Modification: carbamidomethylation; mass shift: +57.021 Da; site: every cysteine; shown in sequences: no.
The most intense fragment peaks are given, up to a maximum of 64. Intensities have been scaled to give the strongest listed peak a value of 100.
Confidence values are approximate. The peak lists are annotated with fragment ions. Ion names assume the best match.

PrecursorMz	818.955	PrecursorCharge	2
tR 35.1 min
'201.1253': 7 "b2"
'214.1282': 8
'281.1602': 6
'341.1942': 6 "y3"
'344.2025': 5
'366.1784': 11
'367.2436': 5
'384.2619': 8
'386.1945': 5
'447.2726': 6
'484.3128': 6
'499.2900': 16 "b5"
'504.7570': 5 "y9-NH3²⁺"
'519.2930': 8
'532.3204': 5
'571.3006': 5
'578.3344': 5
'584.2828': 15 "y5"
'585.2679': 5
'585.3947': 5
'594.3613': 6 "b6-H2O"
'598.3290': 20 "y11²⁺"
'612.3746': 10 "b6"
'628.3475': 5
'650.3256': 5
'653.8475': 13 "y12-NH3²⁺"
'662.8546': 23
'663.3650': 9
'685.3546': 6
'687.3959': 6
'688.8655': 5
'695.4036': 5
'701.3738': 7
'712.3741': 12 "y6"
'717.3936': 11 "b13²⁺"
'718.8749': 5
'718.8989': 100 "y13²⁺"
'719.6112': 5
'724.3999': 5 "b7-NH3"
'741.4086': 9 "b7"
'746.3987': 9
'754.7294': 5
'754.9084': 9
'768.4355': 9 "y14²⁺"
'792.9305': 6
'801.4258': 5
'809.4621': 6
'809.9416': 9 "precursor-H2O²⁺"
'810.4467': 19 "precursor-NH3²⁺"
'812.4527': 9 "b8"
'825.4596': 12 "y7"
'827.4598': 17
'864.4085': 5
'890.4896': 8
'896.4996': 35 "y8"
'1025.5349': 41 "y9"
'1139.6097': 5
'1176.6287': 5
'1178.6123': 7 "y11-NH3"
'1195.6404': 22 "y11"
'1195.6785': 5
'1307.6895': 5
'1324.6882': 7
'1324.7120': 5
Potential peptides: {"TVIQGLEALKNEHGK": 0.99}
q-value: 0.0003; Observed mass: 1635.895 Da; Order not shown by the fragments: I3-Q4, N11-E12, G14-K15

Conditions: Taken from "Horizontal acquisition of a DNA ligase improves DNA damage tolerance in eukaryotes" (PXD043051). Derived from Adineta vaga. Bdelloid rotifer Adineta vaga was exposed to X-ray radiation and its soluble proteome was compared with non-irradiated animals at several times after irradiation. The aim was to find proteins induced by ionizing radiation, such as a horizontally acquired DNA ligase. Conditions of this sample: material: whole animal soluble protein extract. The enzyme used for digestion was trypsin. The peptides were measured on timsTOF Pro.